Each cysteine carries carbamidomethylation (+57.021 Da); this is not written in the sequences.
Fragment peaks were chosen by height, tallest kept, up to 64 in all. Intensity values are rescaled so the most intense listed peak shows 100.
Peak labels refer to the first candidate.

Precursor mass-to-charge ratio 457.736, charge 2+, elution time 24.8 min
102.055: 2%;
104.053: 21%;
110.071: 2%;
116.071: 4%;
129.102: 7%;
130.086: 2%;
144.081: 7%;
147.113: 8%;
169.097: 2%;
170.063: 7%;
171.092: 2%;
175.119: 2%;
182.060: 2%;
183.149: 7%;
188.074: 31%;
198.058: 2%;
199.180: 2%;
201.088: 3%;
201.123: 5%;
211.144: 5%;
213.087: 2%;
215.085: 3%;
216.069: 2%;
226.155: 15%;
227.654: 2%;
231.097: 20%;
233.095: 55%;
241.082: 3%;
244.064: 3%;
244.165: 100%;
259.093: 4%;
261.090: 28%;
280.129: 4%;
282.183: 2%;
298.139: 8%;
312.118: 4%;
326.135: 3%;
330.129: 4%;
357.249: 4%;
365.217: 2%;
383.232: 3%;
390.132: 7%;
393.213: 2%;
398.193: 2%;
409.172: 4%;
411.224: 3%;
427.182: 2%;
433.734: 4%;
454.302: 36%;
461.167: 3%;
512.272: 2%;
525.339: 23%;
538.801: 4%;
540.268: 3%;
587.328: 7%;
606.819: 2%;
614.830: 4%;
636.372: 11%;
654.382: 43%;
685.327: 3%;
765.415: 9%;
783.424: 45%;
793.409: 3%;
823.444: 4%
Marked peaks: {"147.113": "y1", "244.165": "y2", "357.249": "y3", "454.302": "y4", "227.654": "y4++", "525.339": "y5", "654.382": "y6", "783.424": "y7", "261.090": "b2", "390.132": "b3", "461.167": "b4", "129.102": "y1-H2O", "130.086": "y1-NH3", "226.155": "y2-H2O", "636.372": "y6-H2O", "765.415": "y7-H2O", "233.095": "a2", "169.097": "int. AP", "183.149": "int. PL-CO", "201.088": "int. EA", "211.144": "int. PL", "231.097": "int. EE-CO", "241.082": "int. EE-H2O", "259.093": "int. EE", "280.129": "int. EAP-H2O", "282.183": "int. APL", "298.139": "int. EAP", "312.118": "int. EEA-H2O", "330.129": "int. EEA", "411.224": "int. EAPL", "427.182": "int. EEAP", "102.055": "immonium E", "104.053": "immonium M"}
Sequences that fit:
1. MEEAPLPK (99%)
Mods: none | Share of listed intensity explained: 80% | Neutral mass: 913.457 Da

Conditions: Sample details: run type: standard. The technique used to fragment the peptides was HCD. No biological sample was used; the peptides were synthesised.